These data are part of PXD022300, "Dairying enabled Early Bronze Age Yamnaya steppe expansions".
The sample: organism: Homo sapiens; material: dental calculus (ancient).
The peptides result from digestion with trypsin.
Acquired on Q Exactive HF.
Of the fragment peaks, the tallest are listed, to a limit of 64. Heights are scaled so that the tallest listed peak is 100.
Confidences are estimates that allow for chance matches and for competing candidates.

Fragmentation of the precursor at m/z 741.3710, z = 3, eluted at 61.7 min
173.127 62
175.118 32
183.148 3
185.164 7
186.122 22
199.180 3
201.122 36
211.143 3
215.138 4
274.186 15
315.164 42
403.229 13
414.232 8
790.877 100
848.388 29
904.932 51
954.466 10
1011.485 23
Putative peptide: SINVLDPTSELSRYEDQ[Deamidated]VR
How sure: high, 90%
Modified residues: deamidation on Q17
Monoisotopic mass: 2221.0863 Da
Precursor mass error: +2.2 ppm
Backbone bonds with an ion: 8 of 18
Measured neutral mass: 2221.091 Da
Annotated peaks: 173.127: a2, 175.118: y1, 201.122: b2, 274.186: y2, 315.164: b3, 403.229: y3, 414.232: b4, 790.877: y13(2+), 848.388: y14(2+), 904.932: y15(2+), 954.466: y16(2+), 1011.485: y17(2+)